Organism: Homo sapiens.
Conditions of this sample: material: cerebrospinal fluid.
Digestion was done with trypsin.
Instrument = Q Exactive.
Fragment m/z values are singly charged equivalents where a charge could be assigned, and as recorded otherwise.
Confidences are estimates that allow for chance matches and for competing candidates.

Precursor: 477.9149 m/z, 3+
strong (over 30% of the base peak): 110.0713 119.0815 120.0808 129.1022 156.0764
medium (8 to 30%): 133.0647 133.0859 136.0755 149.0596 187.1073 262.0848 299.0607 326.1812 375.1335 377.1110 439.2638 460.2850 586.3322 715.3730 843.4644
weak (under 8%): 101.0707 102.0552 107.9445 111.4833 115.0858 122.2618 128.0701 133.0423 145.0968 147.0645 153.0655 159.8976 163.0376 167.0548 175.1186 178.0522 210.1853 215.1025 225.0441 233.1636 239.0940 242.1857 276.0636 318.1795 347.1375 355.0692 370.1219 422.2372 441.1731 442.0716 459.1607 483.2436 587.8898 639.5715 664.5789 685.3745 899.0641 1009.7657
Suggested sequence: TC(cam)DVLKEFLGLH
Probability: 0.99
Monoisotopic mass: 1430.7228 Da | Matched intensity: 52% | Bond coverage: 8 of 11 | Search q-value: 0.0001 | Protein match: WAP, Kazal, immunoglobulin, Kunitz and NTR domain-containing protein 2 (WFIKKN2, Q8TEU8) | Residues: 565-576 | Residues whose order the peaks leave open: T1-C2, V4-L5, G10-L11
Assigned peaks: E immonium (102.0552); H immonium (110.0713); F immonium (120.0808); C(cam) immonium (133.0423); y1 (156.0764); DV-CO internal (187.1073); DV internal (215.1025); LK internal (242.1857); b2 (262.0848); C(cam)D internal (276.0636); FLG internal (318.1795); y3 (326.1812); C(cam)DV internal (375.1335); b3 (377.1110); y7++ (422.2372); y4 (439.2638); y5 (586.3322); y6 (715.3730); y7 (843.4644)